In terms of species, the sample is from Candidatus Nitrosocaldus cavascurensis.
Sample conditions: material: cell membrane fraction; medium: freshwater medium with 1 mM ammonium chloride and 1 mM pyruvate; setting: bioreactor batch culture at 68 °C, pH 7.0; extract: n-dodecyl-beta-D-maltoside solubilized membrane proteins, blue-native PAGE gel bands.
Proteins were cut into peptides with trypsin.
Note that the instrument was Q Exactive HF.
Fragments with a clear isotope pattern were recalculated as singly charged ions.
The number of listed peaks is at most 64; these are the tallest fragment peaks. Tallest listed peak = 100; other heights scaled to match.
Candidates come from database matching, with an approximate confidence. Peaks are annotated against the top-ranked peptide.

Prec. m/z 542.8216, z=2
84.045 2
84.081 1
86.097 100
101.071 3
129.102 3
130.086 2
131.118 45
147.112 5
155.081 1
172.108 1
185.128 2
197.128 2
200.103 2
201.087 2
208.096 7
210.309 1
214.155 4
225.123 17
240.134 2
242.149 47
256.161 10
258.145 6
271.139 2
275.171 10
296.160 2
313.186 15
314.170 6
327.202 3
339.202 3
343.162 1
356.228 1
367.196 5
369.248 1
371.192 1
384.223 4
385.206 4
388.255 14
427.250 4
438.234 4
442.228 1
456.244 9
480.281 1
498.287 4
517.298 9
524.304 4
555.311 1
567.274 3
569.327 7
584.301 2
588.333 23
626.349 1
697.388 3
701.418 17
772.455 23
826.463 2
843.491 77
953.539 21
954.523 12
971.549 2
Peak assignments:
y1 +K: 147.11
y2 +Q: 275.17
y3 +L: 388.26
y4 +E: 517.30
y5 +A: 588.33
y6 +L: 701.42
y7 +A: 772.46
y8 +A: 843.49
y9 +Q: 971.55
b2 +LQ: 242.15
b3 +A: 313.19
b4 +A: 384.22
b7 +LAE: 697.39
y1-H2O: 129.10
y1-NH3: 130.09
y2-NH3: 258.15
y8-NH3: 826.46
y9-H2O: 953.54
y9-NH3: 954.52
b2-NH3: 225.12
b3-NH3: 296.16
b4-NH3: 367.20
b5-NH3: 480.28
a2: 214.16
a4: 356.23
int QA-CO: 172.11
int AL: 185.13
int QA: 200.10
int AE: 201.09
int QAA: 271.14
int LAE: 314.17
int AALA: 327.20
int ELQ: 371.19
int ALAE: 385.21
int AELQ: 442.23
E-H2O immonium: 84.05
K-NH3 immonium: 84.08
L/I immonium: 86.10
Q immonium: 101.07
Putative IDs:
  LQAALAELQK (99%)
Modified residues: none
Chemical formula: C48H85N13O15
Mass error: -0.1 ppm
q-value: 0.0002
Species: Candidatus Nitrosocaldus
Observed mass: 1083.629 Da